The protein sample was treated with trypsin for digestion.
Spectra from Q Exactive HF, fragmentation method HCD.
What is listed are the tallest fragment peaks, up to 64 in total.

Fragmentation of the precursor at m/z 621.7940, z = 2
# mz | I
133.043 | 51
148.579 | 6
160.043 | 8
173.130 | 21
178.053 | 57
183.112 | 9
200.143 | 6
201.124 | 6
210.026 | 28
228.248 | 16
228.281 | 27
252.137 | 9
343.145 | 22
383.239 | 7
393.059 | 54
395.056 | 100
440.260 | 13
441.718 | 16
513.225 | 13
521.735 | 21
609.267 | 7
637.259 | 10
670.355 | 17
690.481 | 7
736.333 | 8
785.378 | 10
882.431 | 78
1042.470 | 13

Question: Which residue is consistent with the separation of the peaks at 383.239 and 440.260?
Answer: Subtraction gives 57.021, which matches the residue mass of glycine (G) (57.021).

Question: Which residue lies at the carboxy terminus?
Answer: Lysine [K].

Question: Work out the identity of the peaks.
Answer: y3 at 383.239, y4 at 440.260, y6 at 670.355, y7 at 785.378, y8 at 882.431, y8^2+ at 441.718, y9 at 1042.470, y9^2+ at 521.735, b2 at 201.124, y9-17^2+ at 513.225, b2-18 at 183.112, b3-18 at 343.145, a2 at 173.130, PDTEGH internal at 637.259, imm. C(cam) at 133.043

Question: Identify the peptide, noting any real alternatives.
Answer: VTC[+57.0215]PDTEGHVK
Match probability: 99%

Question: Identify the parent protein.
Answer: Apolipophorins (LOC112453878, A0A6J1PMU0, Temnothorax curvispinosus), residues 1892 to 1902; the same sequence is also encoded elsewhere (other genes: 1).